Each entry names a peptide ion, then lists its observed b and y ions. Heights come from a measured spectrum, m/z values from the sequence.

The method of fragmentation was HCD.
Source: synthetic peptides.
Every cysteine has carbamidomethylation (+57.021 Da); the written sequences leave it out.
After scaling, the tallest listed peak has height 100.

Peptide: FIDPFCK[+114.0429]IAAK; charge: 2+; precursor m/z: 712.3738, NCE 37
1048.561 -> 100 y8
804.440 -> 91 y6
524.784 -> 67 y8(2+)
951.508 -> 63 y7
261.160 -> 56 b2
147.113 -> 45 y1
1163.588 -> 45 y9
289.187 -> 41 y3
644.409 -> 35 y5
218.150 -> 32 y2
402.271 -> 30 y4
376.187 -> 29 b3
476.258 -> 7 y7(2+)
402.723 -> 5 y6(2+)
582.298 -> 4 y9(2+)

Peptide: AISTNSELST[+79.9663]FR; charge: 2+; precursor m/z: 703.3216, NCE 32
322.187 -> 100 y2
185.128 -> 90 b2
1221.515 -> 84 y10
919.392 -> 72 y7
1033.435 -> 61 y8
175.119 -> 37 y1
590.233 -> 32 y4
1134.483 -> 30 y9
272.160 -> 28 b3
832.360 -> 23 y6
503.201 -> 14 y3

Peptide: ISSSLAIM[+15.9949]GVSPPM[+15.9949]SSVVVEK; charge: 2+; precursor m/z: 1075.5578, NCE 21
1088.566 -> 100 y10
1175.598 -> 74 y11
1062.550 -> 47 b11
975.518 -> 45 b10
1478.723 -> 27 y14
1331.688 -> 25 y13
276.155 -> 16 y2
375.224 -> 15 y3
559.309 -> 14 b6
672.393 -> 13 b7
819.428 -> 13 b8
1591.807 -> 11 y15
474.292 -> 9 y4
1662.844 -> 8 y16
1775.928 -> 8 y17
796.407 -> 5 y15(2+)
991.513 -> 5 y9
1274.666 -> 5 y12
1874.960 -> 5 b19
488.271 -> 4 b5
831.926 -> 4 y16(2+)
876.450 -> 4 b9
147.113 -> 3 y1
573.361 -> 3 y5
747.425 -> 3 y7
931.984 -> 3 y18(2+)
1490.723 -> 3 b15
1019.016 -> 2 y20(2+)
1159.603 -> 2 b12

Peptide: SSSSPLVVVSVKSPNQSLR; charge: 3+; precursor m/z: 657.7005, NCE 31
811.983 -> 100 y15(2+)
657.380 -> 77 y12(2+)
801.421 -> 66 y7
175.071 -> 57 b2
899.015 -> 47 y17(2+)
706.915 -> 45 y13(2+)
1115.617 -> 45 y10
929.516 -> 44 y8
714.389 -> 42 y6
607.846 -> 31 y11(2+)
1214.685 -> 28 y11
855.499 -> 25 y16(2+)
763.457 -> 24 y14(2+)
558.312 -> 21 y10(2+)
1313.754 -> 20 y12
175.119 -> 15 y1
1028.585 -> 14 y9
465.262 -> 10 y8(2+)
357.698 -> 5 y6(2+)
401.214 -> 5 y7(2+)
514.796 -> 5 y9(2+)
942.531 -> 5 y18(2+)
375.235 -> 4 y3
617.337 -> 4 y5
1412.822 -> 4 y13
262.103 -> 3 b3
349.135 -> 3 b4
503.294 -> 3 y4
288.203 -> 2 y2
842.449 -> 1 b17(2+)

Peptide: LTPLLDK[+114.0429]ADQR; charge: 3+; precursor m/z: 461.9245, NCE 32
959.490 -> 100 y7
303.178 -> 76 y2
585.317 -> 67 y9(2+)
846.406 -> 67 y6
489.242 -> 62 y4
215.139 -> 43 b2
731.379 -> 42 y5
418.204 -> 40 y3
1072.575 -> 28 y8
175.119 -> 21 y1
480.249 -> 15 y7(2+)
536.791 -> 10 y8(2+)
423.707 -> 7 y6(2+)
366.193 -> 6 y5(2+)
635.841 -> 4 y10(2+)
312.192 -> 3 b3
245.124 -> 2 y4(2+)
425.276 -> 2 b4
653.387 -> 2 b6

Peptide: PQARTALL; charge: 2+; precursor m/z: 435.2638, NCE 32
772.468 -> 100 y7
644.409 -> 75 y6
625.342 -> 56 b6
313.174 -> 34 b6(2+)
738.426 -> 28 b7
132.102 -> 22 y1
226.119 -> 16 b2
369.716 -> 11 b7(2+)
245.186 -> 7 y2
554.305 -> 6 b5
573.372 -> 6 y5
277.656 -> 5 b5(2+)
453.257 -> 4 b4
227.132 -> 3 b4(2+)
297.156 -> 1 b3